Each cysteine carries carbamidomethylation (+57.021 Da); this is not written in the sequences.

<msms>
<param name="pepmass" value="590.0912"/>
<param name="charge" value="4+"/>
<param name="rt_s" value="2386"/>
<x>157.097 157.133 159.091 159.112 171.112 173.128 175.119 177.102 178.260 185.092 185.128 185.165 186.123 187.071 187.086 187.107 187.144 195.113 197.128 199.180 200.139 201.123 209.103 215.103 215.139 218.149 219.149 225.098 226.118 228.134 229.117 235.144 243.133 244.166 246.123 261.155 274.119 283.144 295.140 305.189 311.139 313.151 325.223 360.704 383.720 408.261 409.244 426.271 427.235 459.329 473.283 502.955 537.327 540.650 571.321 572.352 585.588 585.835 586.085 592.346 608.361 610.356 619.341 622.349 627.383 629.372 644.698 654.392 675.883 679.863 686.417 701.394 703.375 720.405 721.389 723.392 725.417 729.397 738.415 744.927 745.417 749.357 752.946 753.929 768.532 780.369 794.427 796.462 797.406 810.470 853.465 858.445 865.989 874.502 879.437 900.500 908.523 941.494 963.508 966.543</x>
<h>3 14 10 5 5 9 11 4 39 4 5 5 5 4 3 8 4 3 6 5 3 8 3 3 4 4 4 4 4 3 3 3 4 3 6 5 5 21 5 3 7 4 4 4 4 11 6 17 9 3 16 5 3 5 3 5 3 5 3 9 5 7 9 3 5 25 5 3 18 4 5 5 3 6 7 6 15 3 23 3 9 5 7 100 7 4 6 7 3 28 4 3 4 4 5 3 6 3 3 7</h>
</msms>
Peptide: (+26)-KGLTPSQIGVILRDSHGVAQVR
Confidence: good, 85%
Monoisotopic mass: 2356.3339 Da | Precursor mass error: +0.8 ppm | Matched intensity: 61% | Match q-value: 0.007 | Protein: Small ribosomal subunit protein uS15 (RPS13, P62277) | Taxon: Homo sapiens | Neutral mass: 2356.336 Da
Fragment annotation: [(157.097, "int(GV)"), (171.112, "int(GL)"), (175.119, "y1"), (185.092, "int(PS)"), (187.144, "int(LT-CO)"), (195.113, "b2-NH3"), (197.128, "int(LT-H2O)"), (200.139, "int(QV-CO)"), (215.139, "int(LT)"), (225.098, "int(SH)"), (228.134, "int(QV)"), (295.140, "int(PSQ-H2O)"), (313.151, "int(PSQ)"), (325.223, "b3"), (360.704, "b7-H2O 2+"), (383.720, "y7 2+"), (408.261, "b4-H2O"), (409.244, "b4-NH3"), (426.271, "b4"), (427.235, "y8 2+"), (473.283, "y4"), (502.955, "y14 3+"), (540.650, "y15 3+"), (572.352, "y5"), (585.588, "p-H2O 4+"), (585.835, "p-NH3 4+"), (586.085, "p-NH3 4+ isotope"), (592.346, "b6-H2O"), (610.356, "b6"), (619.341, "y11 2+"), (629.372, "y6"), (644.698, "y18 3+"), (675.883, "y12 2+"), (720.405, "b7-H2O"), (721.389, "b7-NH3"), (725.417, "y13 2+"), (738.415, "b7"), (744.927, "y14-H2O 2+"), (745.417, "y14-NH3 2+"), (752.946, "b14 2+"), (753.929, "y14 2+"), (796.462, "b15 2+"), (810.470, "y15 2+"), (853.465, "y8"), (865.989, "y16-NH3 2+"), (874.502, "y16 2+"), (908.523, "b9"), (966.543, "y18 2+")]

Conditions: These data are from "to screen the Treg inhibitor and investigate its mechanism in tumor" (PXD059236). The analysed material came from Homo sapiens. Digestion of the proteins employed trypsin. Instrument = Orbitrap Fusion Lumos; fragmentation = HCD.